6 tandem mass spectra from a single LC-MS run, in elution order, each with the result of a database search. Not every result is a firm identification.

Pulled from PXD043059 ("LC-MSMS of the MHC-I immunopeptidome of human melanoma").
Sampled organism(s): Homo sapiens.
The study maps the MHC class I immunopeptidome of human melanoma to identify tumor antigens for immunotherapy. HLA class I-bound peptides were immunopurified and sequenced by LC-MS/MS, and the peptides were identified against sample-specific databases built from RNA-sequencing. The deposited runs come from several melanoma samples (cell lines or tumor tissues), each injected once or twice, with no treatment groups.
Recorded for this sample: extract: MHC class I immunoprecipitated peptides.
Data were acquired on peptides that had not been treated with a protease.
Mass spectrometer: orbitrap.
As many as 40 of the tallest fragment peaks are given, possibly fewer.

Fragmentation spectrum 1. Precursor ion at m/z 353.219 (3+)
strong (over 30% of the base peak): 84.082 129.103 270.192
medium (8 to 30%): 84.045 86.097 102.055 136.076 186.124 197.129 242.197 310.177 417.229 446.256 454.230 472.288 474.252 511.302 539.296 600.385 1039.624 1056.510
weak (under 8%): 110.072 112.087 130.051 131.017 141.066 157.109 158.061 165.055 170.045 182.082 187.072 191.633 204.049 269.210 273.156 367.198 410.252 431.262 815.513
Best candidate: ELSKKSRPL - good, 90%
Share of listed intensity explained: 24%
Fragment matches: y4 at 472.288; y5 at 600.385; y7 at 815.513; a1 at 102.055; imm. E-H2O at 84.045; imm. K-NH3 at 84.082; imm. L/I at 86.097; imm. R-NH3 at 112.087
Likely co-fragmented peptide: RIM(+15.99)GESGKY (3+, m/z 352.84): y1 at 182.082; b2 at 270.192; y2 at 310.177; y3 at 367.198; b3 at 417.229; y4 at 454.230; b4 at 474.252

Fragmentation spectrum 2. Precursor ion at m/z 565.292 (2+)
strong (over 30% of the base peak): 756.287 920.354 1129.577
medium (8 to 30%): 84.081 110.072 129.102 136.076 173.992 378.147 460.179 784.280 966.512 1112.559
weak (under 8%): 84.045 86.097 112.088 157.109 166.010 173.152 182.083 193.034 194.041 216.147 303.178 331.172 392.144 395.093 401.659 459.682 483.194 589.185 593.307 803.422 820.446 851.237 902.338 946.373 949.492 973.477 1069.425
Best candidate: RSSYVARQY - good, 90%
Share of listed intensity explained: 37%
Fragment matches: y1 at 182.083; y8 at 973.477; b3 at 331.172; b5 at 593.307; b7 at 820.446; b7-NH3 at 803.422; a2 at 216.147; a3 at 303.178; precursor at 1129.577; imm. Q-NH3 at 84.045; imm. R-NH3 at 112.088; imm. Y at 136.076

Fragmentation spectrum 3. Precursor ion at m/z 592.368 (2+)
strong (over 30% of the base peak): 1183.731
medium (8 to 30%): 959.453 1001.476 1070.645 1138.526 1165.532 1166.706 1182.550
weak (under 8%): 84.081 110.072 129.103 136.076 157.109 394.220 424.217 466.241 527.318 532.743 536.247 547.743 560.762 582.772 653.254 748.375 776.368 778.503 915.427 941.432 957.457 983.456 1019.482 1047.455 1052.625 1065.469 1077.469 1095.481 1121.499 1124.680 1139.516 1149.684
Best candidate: not identified

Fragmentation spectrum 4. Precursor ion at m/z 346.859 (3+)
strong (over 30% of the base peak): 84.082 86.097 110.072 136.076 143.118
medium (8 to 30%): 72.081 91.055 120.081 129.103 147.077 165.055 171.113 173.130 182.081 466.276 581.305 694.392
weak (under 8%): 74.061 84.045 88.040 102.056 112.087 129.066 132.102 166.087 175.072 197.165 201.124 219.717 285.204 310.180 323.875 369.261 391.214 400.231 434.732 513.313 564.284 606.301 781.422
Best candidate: GLSSLDRKY - firm, 99%
Share of listed intensity explained: 73%
Fragment matches: y1 at 182.081; y2 at 310.180; y3 at 466.276; y4 at 581.305; y5 at 694.392; y6 at 781.422; y6²⁺ at 391.214; y7²⁺ at 434.732; b2 at 171.113; y2-NH3²⁺ at 147.077; y4-NH3 at 564.284; a2 at 143.118; LS-CO internal at 173.130; SS internal at 175.072; LS internal at 201.124; RK internal at 285.204; DRK internal at 400.231; LDRK internal at 513.313; imm. K-NH3 at 84.082; imm. L/I at 86.097; imm. D at 88.040; imm. R-NH3 at 112.087; imm. Y at 136.076

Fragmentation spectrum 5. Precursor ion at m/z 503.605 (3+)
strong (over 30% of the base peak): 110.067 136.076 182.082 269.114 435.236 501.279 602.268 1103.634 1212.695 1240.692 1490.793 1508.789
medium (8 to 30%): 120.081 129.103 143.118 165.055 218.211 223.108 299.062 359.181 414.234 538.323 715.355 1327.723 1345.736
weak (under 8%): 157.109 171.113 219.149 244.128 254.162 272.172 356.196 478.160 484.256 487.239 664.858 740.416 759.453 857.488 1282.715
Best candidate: RTKDLSRVFHSY - good, 90%
Share of listed intensity explained: 45%
Fragment matches: y1 at 182.082; y2 at 269.114; b4 at 501.279; b9 at 1103.634; b10 at 1240.692; b11 at 1327.723; b4-NH3 at 484.256; a10 at 1212.695; imm. F at 120.081; imm. Y at 136.076

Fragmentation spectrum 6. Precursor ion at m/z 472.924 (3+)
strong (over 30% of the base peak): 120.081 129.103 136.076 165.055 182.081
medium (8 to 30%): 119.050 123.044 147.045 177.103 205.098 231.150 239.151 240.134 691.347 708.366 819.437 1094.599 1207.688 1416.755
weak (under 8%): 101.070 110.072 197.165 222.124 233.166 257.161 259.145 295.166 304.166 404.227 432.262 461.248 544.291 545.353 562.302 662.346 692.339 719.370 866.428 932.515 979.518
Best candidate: KQFGTEKVGFLY - firm, 99%
Share of listed intensity explained: 61%
Fragment matches: y1 at 182.081; y2 at 295.166; b2 at 257.161; b3 at 404.227; b4 at 461.248; b5 at 562.302; b6 at 691.347; b7 at 819.437; b2-H2O at 239.151; b2-NH3 at 240.134; b4-H2O²⁺ at 222.124; b5-H2O at 544.291; precursor at 1416.755; FG-CO internal at 177.103; FG internal at 205.098; VGF internal at 304.166; KVGF internal at 432.262; imm. Q at 101.070; imm. F at 120.081; imm. Y at 136.076